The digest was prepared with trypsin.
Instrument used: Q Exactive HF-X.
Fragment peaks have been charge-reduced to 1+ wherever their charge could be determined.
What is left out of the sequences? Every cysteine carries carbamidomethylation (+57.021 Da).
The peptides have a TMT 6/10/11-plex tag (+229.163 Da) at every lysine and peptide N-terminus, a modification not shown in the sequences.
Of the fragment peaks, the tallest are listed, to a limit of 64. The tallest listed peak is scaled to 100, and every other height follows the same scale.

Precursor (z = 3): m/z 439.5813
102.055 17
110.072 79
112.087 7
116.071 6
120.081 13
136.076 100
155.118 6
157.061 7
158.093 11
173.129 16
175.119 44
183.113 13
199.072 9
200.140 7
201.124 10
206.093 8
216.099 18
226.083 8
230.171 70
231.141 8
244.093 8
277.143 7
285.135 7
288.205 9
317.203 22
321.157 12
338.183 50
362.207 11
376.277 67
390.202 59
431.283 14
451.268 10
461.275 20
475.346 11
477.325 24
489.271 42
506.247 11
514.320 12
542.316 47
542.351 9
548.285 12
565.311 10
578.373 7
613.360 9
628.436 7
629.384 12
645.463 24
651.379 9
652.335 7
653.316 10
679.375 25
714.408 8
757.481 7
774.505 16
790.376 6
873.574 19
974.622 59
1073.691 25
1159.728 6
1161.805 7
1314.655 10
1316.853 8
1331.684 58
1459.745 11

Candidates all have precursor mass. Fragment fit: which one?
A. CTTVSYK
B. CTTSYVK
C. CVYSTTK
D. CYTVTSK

CVYSTTK, option C.

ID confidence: confident
Marked peaks: 376.277 y1; 477.325 y2; 578.373 y3; 390.202 b1; 489.271 b2; 652.335 b3; 362.207 a1; 461.275 a2; 136.076 Imm-Y; 230.171 tag ion